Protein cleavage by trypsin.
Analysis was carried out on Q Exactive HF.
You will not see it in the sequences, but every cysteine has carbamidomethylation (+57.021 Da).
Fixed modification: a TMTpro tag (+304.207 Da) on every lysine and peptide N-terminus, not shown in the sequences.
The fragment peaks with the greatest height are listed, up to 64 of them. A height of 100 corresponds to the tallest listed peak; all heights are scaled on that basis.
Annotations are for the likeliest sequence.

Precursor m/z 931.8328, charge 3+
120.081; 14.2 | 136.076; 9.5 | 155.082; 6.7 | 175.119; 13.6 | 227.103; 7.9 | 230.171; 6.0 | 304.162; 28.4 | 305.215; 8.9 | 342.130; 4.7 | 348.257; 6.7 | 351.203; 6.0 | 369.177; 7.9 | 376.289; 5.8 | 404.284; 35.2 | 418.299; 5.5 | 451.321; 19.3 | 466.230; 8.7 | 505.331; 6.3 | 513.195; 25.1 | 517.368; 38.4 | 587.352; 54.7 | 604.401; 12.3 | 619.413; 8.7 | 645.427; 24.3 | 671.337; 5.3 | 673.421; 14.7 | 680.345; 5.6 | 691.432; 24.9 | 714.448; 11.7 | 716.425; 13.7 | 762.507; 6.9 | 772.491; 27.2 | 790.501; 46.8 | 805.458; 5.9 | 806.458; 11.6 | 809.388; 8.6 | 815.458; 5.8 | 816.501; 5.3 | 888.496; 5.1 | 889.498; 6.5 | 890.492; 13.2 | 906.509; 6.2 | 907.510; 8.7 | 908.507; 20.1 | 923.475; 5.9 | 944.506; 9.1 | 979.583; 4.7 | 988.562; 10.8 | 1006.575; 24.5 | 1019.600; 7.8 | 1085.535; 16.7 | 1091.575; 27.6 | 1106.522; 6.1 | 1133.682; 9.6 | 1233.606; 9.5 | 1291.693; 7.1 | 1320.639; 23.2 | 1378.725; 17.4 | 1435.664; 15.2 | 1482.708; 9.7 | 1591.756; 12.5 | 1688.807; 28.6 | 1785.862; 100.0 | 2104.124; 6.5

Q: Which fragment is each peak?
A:
ion	m/z
y1	175.119
y5	587.352
y7	815.458
y8	944.506
y9	1091.575
y11	1291.693
y12	1378.725
b2	505.331
b3	604.401
b4	691.432
b5	790.501
b4-H2O	673.421
b5-H2O	772.491
a5	762.507
PEGND internal	513.195
imm F	120.081
tag ion	305.215

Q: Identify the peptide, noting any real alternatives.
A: SLVSVPEGNDISSIFELDPTTLR 0.98

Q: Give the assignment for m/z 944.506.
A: m/z 944.506 is assigned as y8, that is, the last 8 residues (ELDPTTLR), charge 1+.

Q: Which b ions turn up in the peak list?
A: b2, b3, b4 and b5.